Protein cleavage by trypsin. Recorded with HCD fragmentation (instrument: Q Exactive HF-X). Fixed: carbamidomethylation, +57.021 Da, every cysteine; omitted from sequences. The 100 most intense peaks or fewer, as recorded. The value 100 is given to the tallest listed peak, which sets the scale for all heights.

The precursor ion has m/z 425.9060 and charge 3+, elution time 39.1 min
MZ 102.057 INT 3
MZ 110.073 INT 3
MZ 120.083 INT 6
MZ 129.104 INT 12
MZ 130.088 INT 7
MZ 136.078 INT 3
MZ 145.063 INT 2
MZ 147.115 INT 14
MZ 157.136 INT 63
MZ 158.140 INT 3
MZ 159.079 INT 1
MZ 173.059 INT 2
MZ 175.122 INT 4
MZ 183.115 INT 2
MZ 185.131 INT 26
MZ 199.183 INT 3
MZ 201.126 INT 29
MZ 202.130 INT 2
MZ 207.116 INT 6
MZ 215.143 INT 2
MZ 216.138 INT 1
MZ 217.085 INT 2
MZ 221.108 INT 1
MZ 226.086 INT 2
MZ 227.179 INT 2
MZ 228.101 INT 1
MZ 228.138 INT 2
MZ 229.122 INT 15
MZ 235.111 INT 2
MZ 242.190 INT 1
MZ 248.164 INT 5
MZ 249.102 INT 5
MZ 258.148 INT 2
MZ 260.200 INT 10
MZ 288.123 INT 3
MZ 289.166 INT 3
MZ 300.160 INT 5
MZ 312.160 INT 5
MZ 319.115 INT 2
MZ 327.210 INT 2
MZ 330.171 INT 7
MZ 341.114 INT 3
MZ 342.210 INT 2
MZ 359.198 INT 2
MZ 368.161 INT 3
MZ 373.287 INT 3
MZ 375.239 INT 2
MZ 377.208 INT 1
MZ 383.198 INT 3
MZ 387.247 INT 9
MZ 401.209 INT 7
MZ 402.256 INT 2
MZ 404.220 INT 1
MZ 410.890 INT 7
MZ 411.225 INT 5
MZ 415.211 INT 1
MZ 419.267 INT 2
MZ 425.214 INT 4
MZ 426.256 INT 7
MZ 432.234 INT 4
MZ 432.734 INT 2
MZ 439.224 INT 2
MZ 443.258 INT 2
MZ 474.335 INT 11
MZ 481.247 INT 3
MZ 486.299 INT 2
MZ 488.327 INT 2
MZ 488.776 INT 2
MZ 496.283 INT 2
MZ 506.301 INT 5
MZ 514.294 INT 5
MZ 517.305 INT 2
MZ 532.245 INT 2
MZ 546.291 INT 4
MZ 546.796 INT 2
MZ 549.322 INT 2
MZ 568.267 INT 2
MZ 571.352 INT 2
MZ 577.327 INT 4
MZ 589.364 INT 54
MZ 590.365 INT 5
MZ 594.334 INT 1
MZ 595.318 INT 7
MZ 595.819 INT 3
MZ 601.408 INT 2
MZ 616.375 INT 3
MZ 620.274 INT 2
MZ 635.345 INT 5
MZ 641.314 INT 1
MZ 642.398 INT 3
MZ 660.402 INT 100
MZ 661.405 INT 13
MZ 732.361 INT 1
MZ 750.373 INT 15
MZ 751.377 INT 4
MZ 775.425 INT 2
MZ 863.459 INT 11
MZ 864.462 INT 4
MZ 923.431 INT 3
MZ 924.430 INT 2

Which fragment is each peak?
147.115	y1 +K
419.267	y4 +GSK
506.301	y5 +S
635.345	y6 +E
750.373	y7 +D
863.459	y8 +L
432.234	y8²⁺
488.776	y9²⁺ +L
546.291	y10²⁺ +D
185.131	b2 +AI
300.160	b3 +D
129.104	y1-H2O
130.088	y1-NH3
732.361	y7-H2O
157.136	a2
102.057	imm E
158.140	a2 M+1
432.734	y8²⁺ M+1
546.796	y10²⁺ M+1
751.377	y7 M+1
864.462	y8 M+1

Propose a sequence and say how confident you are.
AIDLLDESGSKK, probability 0.99

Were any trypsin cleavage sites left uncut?
1 missed: after K11.